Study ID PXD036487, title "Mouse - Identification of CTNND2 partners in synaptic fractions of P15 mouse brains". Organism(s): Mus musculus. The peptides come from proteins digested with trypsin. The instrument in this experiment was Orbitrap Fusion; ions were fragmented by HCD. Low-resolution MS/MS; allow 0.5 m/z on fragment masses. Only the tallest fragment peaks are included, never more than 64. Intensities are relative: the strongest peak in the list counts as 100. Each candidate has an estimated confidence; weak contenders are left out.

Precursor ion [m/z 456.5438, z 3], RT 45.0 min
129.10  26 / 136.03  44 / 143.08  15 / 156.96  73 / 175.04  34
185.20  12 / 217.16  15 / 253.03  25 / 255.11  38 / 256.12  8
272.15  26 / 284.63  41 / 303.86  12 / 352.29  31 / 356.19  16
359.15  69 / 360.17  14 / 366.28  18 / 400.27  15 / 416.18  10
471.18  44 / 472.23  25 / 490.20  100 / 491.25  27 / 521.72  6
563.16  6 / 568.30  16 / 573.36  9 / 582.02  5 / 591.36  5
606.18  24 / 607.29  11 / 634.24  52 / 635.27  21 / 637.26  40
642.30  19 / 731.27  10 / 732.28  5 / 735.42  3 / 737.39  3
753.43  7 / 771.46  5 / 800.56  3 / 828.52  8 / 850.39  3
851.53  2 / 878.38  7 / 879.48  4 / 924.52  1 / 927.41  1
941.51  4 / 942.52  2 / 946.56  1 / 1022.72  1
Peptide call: AFHDYPFMSPR [0.99]
Elemental formula: C64H86N16O16S
Precursor mass error: -2.4 ppm
Explained intensity: 56%
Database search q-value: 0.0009
Neutral mass: 1366.610 Da
Peak annotations:
129.10  26 "n/a" / 136.03  44 "immonium Y" / 143.08  15 "n/a" / 156.96  73 "n/a" / 175.04  34 "y1"
185.20  12 "n/a" / 217.16  15 "n/a" / 253.03  25 "n/a" / 255.11  38 "y2-NH3" / 256.12  8 "n/a"
272.15  26 "y2" / 284.63  41 "n/a" / 303.86  12 "n/a" / 352.29  31 "n/a" / 356.19  16 "b3"
359.15  69 "y3" / 360.17  14 "y3 isotope" / 366.28  18 "b6(2+)" / 400.27  15 "n/a" / 416.18  10 "n/a"
471.18  44 "b4" / 472.23  25 "n/a" / 490.20  100 "y4" / 491.25  27 "y4 isotope" / 521.72  6 "n/a"
563.16  6 "n/a" / 568.30  16 "n/a" / 573.36  9 "n/a" / 582.02  5 "n/a" / 591.36  5 "n/a"
606.18  24 "n/a" / 607.29  11 "n/a" / 634.24  52 "b5" / 635.27  21 "b5 isotope" / 637.26  40 "y5"
642.30  19 "n/a" / 731.27  10 "b6" / 732.28  5 "b6 isotope" / 735.42  3 "n/a" / 737.39  3 "n/a"
753.43  7 "n/a" / 771.46  5 "n/a" / 800.56  3 "n/a" / 828.52  8 "n/a" / 850.39  3 "a7"
851.53  2 "n/a" / 878.38  7 "b7" / 879.48  4 "b7 isotope" / 924.52  1 "n/a" / 927.41  1 "n/a"
941.51  4 "n/a" / 942.52  2 "n/a" / 946.56  1 "n/a" / 1022.72  1 "n/a"